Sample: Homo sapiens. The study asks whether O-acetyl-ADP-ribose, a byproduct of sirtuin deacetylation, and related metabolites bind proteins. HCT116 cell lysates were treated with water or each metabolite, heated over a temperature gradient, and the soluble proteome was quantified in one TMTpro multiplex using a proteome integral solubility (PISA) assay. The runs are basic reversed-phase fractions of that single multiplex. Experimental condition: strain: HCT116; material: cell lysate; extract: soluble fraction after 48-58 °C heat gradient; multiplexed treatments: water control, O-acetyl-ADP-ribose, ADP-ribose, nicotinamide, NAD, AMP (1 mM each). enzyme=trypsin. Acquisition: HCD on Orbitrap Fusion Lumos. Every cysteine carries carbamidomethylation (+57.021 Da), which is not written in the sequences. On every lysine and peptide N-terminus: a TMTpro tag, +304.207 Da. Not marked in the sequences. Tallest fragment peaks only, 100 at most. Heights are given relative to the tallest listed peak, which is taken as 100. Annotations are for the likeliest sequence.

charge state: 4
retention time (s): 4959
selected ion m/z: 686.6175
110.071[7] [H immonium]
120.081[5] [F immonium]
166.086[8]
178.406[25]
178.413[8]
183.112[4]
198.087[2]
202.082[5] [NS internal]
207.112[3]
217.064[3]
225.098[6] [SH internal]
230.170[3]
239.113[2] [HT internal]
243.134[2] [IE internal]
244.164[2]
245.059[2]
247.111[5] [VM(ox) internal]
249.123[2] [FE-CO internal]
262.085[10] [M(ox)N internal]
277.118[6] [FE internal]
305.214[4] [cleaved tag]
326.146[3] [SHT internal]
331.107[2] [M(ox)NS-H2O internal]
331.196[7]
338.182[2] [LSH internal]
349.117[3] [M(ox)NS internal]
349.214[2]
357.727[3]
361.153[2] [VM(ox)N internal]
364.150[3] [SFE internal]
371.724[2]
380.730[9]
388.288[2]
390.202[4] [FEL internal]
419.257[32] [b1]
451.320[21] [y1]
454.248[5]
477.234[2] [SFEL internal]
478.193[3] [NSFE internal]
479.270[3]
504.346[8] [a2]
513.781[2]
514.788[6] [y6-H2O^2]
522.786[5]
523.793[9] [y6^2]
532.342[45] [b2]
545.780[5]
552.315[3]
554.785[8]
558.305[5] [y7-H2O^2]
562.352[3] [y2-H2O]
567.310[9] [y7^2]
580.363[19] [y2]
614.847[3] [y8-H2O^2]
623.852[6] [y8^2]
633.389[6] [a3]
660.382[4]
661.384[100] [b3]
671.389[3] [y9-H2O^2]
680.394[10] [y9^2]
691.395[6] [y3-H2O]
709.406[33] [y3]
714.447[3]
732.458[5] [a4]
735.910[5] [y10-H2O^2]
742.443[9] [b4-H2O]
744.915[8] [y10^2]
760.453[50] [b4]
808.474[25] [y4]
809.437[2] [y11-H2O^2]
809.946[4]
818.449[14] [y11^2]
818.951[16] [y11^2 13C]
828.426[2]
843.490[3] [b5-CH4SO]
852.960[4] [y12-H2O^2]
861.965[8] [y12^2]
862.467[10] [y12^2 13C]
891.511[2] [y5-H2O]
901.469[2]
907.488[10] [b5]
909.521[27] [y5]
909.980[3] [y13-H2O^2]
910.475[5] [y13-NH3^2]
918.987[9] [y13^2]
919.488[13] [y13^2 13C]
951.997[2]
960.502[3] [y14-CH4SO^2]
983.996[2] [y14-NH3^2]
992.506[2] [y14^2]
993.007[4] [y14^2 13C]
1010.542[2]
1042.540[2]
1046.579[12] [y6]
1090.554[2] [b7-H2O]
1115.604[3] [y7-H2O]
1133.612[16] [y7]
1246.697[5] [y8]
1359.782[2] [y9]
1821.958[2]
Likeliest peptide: NIEVM(ox)NSFELLSHTVEEK, near certain, 99%
Elemental formula: C108[13C]14H197N25[15N]4O39S
Theoretical neutral mass: 2742.4395 Da
Bond coverage: 17 of 17
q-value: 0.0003
Protein: COP9 signalosome complex subunit 6 (COPS6, Q7L5N1)
Location: 80-97